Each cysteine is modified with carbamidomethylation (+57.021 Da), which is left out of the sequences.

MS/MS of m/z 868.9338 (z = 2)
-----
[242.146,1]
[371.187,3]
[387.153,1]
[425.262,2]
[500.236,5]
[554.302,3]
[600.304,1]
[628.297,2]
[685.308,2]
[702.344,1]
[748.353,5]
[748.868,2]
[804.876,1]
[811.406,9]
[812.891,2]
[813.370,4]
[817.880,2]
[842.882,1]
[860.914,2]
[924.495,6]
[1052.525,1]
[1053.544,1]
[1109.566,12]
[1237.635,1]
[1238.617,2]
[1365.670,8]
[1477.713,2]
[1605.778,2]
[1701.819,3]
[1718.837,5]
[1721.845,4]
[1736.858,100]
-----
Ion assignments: y3+ +LHR = 425.262, y4+ +E = 554.302, y6+ +QE = 811.406, y7+ +L = 924.495, y9+ +GQ = 1109.566, y10+ +Q = 1237.635, y12++ +EE = 748.353, b2+ +LQ = 242.146, b3+ +E = 371.187, b4+ +E = 500.236, b5+ +Q = 628.297, b6+ +G = 685.308, b7+ +Q = 813.370, y12-H2O+ = 1477.713, y13-H2O+ = 1605.778, parent+ = 1736.858, QEE internal = 387.153
Best match: LQEEQGQLQEELHR
Estimated probability: 0.99
Modified residues: none; Molecular formula: C72H117N23O27; Calculated mass: 1735.8489 Da; Explained intensity: 80%; Bond coverage: 9 of 13; From protein: Coiled-coil domain-containing protein 136 (Ccdc136, Q3TVA9); Protein positions: 572-585; Neutral mass: 1735.853 Da

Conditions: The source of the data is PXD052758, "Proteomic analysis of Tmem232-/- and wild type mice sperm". Biological source: Mus musculus. Sample details: material: sperm from caudal epididymis; time: 8 weeks old; multiplexed genotypes: Tmem232 knockout and wild type. Proteins were subjected to digestion with trypsin. Data acquired on timsTOF Pro. Fragment peaks have been charge-reduced to 1+ wherever their charge could be determined.